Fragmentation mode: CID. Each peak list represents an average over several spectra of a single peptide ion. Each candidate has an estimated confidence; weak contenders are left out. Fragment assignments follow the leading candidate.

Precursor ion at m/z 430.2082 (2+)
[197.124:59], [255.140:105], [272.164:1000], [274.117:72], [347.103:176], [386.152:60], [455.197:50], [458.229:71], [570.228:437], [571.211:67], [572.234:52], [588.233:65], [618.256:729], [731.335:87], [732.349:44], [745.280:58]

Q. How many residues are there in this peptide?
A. 7 amino acid residues.

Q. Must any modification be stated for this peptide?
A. Yes, the peptide carries carbamidomethylation on C3.

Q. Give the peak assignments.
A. y2-NH3+ 255.140; y2+ 272.164; internal LC(+57.02) 274.117; b4-H2O+ 455.197; y4+ 458.229; b5-H2O+ 570.228; b5-NH3+ 571.211; b5+ 588.233; y5+ 618.256; y6+ 731.335; y6+ isotope 732.349

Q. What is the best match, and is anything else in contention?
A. QLC(+57.02)ADPR
Match probability: 99%

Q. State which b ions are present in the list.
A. b5.

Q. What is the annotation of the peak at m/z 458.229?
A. Peak at m/z 458.229, assigned y4+: the last 4 residues (ADPR), charge 1+.

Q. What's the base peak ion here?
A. The ion y2+ accounts for m/z 272.164: the last 2 residues (PR), charge 1+.